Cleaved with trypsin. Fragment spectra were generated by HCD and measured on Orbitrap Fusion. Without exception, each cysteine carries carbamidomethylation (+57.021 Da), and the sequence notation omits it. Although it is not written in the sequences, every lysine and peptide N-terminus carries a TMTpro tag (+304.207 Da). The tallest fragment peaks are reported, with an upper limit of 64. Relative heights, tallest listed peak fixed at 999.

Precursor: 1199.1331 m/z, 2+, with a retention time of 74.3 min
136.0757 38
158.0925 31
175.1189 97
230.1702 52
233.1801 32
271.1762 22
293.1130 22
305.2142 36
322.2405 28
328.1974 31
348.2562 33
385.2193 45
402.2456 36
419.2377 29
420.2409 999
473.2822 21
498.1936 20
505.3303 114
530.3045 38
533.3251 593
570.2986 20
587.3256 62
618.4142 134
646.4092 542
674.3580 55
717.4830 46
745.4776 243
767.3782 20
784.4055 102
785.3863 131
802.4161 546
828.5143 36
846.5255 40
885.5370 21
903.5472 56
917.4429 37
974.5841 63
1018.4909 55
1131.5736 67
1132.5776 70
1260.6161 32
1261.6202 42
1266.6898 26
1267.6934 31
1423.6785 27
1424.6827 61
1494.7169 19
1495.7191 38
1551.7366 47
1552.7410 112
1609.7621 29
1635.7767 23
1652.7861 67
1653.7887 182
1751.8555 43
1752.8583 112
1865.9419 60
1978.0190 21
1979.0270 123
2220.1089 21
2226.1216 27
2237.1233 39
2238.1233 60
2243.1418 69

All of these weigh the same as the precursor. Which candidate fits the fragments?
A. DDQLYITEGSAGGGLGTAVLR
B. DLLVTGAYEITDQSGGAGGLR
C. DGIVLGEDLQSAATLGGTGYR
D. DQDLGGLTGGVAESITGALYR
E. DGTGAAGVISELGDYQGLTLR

Best fit: B
Matching b and y ions: 3 for A, 25 for B, 3 for C, 3 for D and 3 for E.

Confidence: 99%
Labelled peaks: 136.0757 Imm-Y, 158.0925 y1-NH3, 175.1189 y1, 271.1762 y2-NH3, 293.1130 int. YE, 305.2142 intact tag, 328.1974 y3-NH3, 385.2193 y4-NH3, 402.2456 y4, 420.2409 b1, 473.2822 y5, 505.3303 a2, 530.3045 y6, 533.3251 b2, 570.2986 y7-NH3, 587.3256 y7, 618.4142 a3, 646.4092 b3, 674.3580 y8, 717.4830 a4, 745.4776 b4, 784.4055 y9-H2O, 785.3863 y9-NH3, 802.4161 y9, 828.5143 b5-H2O, 846.5255 b5, 885.5370 b6-H2O, 903.5472 b6, 917.4429 y10, 974.5841 b7, 1018.4909 y11, 1131.5736 y12, 1132.5776 y12+i, 1260.6161 y13, 1261.6202 y13+i, 1266.6898 b9, 1267.6934 b9+i, 1423.6785 y14, 1494.7169 y15, 1551.7366 y16, 1652.7861 y17, 1751.8555 y18, 1978.0190 y20